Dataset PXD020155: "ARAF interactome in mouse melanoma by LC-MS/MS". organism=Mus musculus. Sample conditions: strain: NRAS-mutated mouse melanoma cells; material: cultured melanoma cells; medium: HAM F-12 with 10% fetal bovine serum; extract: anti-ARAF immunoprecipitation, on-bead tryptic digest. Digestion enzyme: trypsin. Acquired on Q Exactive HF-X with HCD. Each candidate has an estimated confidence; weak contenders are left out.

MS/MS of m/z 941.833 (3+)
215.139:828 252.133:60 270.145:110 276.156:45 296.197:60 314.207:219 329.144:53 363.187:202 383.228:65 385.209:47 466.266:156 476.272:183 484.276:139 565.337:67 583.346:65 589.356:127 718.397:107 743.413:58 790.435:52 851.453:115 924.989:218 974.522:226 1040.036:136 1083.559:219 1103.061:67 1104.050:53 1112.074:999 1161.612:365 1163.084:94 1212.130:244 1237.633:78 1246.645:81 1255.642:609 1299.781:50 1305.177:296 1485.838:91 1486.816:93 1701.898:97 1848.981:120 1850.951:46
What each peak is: y_2 +EK (276.156); y_3 +S (363.187); y_4 +L (476.272); y_5 +I (589.356); y_6 +E (718.397); y_13 (1485.838); y_13^2+ (743.413); y_15 +SE (1701.898); y_15^2+ (851.453); y_16 +F (1848.981); y_16^2+ (924.989); y_17^2+ +V (974.522); y_18^2+ +M (1040.036); y_19^2+ +S (1083.559); y_20^2+ +G (1112.074); y_21^2+ +V (1161.612); y_22^2+ +T (1212.130); y_23^2+ +S (1255.642); y_24^2+ +V (1305.177); b_2 +TL (215.139); b_3 +V (314.207); y_20-H2O^2+ (1103.061); y_23-H2O^2+ (1246.645); b_3-H2O (296.197); b_4-H2O (383.228); b_5-H2O (484.276); b_6-H2O (583.346); internal EAQ (329.144)
Best match: TLVSTVGSMVFSEGEAQRLIEILSEK
Confidence in the match: 99%
Close rivals: n/a
Chemical formula: C123H207N31O42S
Theoretical neutral mass: 2822.4736 Da
Matched intensity: 87%
Source protein: Ribosome-binding protein 1 (Rrbp1, Q99PL5)
Position in protein: 855-880
Organism: Mus musculus
Residues whose order the peaks leave open: T1-L2, S12-E13, G14-I20, E25-K26